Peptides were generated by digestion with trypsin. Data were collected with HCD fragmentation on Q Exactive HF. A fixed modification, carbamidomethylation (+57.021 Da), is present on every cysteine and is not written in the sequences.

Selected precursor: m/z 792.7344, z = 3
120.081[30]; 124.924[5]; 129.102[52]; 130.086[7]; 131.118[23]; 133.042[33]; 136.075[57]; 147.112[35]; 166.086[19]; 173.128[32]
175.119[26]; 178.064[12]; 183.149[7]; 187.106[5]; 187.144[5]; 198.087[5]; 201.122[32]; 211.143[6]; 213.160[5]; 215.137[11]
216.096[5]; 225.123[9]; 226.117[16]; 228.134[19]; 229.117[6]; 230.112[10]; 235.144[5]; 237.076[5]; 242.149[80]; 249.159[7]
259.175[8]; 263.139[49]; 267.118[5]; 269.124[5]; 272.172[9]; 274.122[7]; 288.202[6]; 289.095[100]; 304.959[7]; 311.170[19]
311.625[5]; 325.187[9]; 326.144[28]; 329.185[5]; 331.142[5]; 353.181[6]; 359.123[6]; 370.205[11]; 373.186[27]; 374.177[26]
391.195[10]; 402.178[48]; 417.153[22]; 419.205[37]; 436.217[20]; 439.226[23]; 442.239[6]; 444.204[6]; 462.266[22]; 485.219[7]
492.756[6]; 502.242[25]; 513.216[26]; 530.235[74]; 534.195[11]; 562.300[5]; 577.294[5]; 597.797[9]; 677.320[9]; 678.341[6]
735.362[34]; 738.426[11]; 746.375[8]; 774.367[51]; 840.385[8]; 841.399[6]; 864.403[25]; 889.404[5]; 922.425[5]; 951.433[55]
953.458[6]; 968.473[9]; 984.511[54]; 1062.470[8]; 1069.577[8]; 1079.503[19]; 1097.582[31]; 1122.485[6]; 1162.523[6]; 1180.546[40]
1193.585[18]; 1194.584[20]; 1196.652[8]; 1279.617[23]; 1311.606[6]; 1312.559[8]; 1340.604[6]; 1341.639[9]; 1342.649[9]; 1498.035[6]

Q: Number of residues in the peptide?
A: 23 residues in total.

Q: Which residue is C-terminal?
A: R, that is, arginine.

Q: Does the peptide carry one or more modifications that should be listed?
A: No modification to report.

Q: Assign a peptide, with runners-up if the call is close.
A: RLGDSSSAPLLVTQSEGTDLSSR
Reliability: secure, 99%

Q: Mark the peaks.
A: 951.43 (y_9) | 984.51 (b_10) | 774.37 (b_8) | 1180.55 (y_11) | 735.36 (y_7) | 1097.58 (b_11) | 175.12 (y_1) | 864.40 (y_8) | 1279.62 (y_12) | 462.27 (y_4) | 436.22 (b_9²⁺) | 1079.50 (y_10) | 1196.65 (b_12) | 746.38 (a_8) | 1062.47 (y_10-NH3) | 492.76 (b_10²⁺) | 1162.52 (y_11-H2O) | 442.24 (b_4) | 678.34 (y_6) | 577.29 (y_5)

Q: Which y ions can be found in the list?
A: y1, y4, y5, y6, y7, y8, y9, y10, y11 and y12.

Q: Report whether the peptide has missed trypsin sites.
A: The count is 1, after R1.

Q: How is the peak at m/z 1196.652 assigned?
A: m/z 1196.652: b_12, the first 12 residues (RLGDSSSAPLLV), charge 1+.